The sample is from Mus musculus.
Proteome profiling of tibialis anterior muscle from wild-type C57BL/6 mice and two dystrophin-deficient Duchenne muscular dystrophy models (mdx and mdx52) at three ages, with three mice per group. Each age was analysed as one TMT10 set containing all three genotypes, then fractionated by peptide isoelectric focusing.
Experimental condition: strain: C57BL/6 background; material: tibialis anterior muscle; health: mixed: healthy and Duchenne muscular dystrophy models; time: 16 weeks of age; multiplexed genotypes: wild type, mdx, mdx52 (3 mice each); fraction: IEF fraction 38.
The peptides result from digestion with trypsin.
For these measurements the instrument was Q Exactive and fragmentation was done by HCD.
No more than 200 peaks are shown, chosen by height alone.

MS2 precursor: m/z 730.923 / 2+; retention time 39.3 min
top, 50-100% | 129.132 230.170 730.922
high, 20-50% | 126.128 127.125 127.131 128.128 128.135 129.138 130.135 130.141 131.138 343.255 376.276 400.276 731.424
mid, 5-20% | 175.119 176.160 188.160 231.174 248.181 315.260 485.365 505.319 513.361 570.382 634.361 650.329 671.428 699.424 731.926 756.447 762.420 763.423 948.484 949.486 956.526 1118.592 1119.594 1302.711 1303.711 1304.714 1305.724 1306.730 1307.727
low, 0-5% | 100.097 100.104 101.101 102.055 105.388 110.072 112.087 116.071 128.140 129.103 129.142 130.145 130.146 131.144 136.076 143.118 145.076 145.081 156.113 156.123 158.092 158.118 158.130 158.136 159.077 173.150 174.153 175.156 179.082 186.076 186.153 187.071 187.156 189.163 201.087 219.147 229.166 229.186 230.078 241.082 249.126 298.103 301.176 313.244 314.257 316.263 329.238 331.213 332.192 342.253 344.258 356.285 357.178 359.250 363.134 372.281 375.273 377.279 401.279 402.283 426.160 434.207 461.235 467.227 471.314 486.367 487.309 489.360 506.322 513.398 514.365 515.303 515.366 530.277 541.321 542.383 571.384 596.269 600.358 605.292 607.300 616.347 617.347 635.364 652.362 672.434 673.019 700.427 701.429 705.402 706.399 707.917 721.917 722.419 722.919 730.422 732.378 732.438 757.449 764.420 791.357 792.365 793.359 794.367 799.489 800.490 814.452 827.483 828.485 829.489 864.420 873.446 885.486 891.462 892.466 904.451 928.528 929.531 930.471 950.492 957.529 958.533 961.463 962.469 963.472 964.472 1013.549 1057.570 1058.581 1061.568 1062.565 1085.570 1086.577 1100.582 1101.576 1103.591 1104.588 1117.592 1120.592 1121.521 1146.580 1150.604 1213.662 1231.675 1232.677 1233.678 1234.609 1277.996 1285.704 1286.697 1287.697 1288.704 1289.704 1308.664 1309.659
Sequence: [TMT6plex]-LGLGEGAEEK[TMT6plex], very high
Mods: a TMT 6/10/11-plex tag on the N-terminus and a TMT 6/10/11-plex tag on K10
Chemical formula: C58[13C]8H111N13[15N]2O21
Share of listed intensity explained: 82%
Bond coverage: 9 of 9
Organism: Mus musculus
Measured neutral mass: 1459.831 Da
Order taken from the database: none
Peak labels:
230.170  intact tag
129.132  tag reporter
730.922  precursor^2+
130.135  tag reporter
731.424  precursor^2+ 13C
128.128  tag reporter
128.135  tag reporter
129.138  tag reporter
130.141  tag reporter
126.128  tag reporter
127.131  tag reporter
127.125  tag reporter
343.255  b1
400.276  b2
131.138  tag reporter
376.276  y1
315.260  a1
731.926  precursor^2+ 13C2
505.319  y2
762.420  y5
699.424  b5
1118.592  y9
485.365  a3
948.484  y7
513.361  b3
231.174  intact tag 13C
956.526  b8
671.428  a5
1119.594  y9 13C
570.382  b4
634.361  y3
756.447  b6
949.486  y7 13C
763.423  y5 13C
700.427  b5 13C
377.279  y1 13C
827.483  b7
1085.570  b9
957.529  b8 13C
506.322  y2 13C
344.258  b1 13C
401.279  b2 13C
514.365  b3 13C
705.402  y4
799.489  a7
891.462  y6
1061.568  y8
721.917  precursor-18^2+
672.434  a5 13C
1086.577  b9 13C
828.485  b7 13C
571.384  b4 13C
486.367  a3 13C
487.309  y2-18
316.263  a1 13C
1057.570  a9
757.449  b6 13C
950.492  y7 13C2
635.364  y3 13C
722.419  precursor-18^2+ 13C
928.528  a8
1120.592  y9 13C2
372.281  a2
616.347  y3-18
131.144  tag reporter
102.055  immonium E
1062.565  y8 13C
764.420  y5 13C2
187.071  internal GE
130.145  tag reporter
129.142  tag reporter
958.533  b8 13C2
701.429  b5 13C2
800.490  a7 13C
1100.582  y9-18
706.399  y4 13C
892.466  y6 13C
359.250  y1-17
130.146  tag reporter
829.489  b7 13C2
722.919  precursor-18^2+ 13C2
929.531  a8 13C
1058.581  a9 13C
128.140  tag reporter
873.446  y6-18
1101.576  y9-18 13C
617.347  y3-18 13C
930.471  y7-18
201.087  internal AE
515.366  b3 13C2
357.178  internal GLGE
159.077  internal GE-28
542.383  a4
402.283  b2 13C2